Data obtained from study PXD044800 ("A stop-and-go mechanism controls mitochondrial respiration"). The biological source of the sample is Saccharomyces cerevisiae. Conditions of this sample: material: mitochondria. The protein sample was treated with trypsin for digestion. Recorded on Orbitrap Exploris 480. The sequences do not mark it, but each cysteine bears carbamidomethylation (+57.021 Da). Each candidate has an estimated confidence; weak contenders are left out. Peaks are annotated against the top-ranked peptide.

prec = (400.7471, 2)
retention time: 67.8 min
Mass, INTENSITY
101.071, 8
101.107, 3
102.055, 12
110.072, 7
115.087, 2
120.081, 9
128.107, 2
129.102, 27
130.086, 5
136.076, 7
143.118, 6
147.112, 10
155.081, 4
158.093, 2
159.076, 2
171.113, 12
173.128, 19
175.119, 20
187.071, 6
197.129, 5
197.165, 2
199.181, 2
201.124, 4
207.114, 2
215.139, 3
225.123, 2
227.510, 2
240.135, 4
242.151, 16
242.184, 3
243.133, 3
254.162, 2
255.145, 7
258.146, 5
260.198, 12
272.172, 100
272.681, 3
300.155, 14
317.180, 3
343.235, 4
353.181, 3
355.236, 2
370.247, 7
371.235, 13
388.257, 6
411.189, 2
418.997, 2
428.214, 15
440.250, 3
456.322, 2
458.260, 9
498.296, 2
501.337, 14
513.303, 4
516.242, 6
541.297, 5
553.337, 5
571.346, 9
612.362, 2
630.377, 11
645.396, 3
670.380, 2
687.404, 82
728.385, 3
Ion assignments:
imm. Q: 101.07
imm. K: 101.11
imm. E: 102.06
y1-18: 129.10
y1-17: 130.09
a2: 143.12
y1: 147.11
b2: 171.11
y2-18: 242.18
y2: 260.20
b3: 300.16
IQI internal: 355.24
y3-18: 370.25
y3-17: 371.24
y3: 388.26
GEIQ internal: 428.21
y4: 501.34
a5: 513.30
b5: 541.30
y5-18: 612.36
y5: 630.38
y6-17: 670.38
y6: 687.40
Putative peptide: LGEIQIK
Probability: 99%
Molecular formula: C36H65N9O11 | Calculated mass: 799.4804 Da | Precursor mass error: -0.9 ppm | Matched intensity: 48% | Source protein: Protein MSS2, mitochondrial (MSS2, P40990) | Residues: 198-204 | Taxon: Saccharomyces cerevisiae | Residues the ladder does not order: none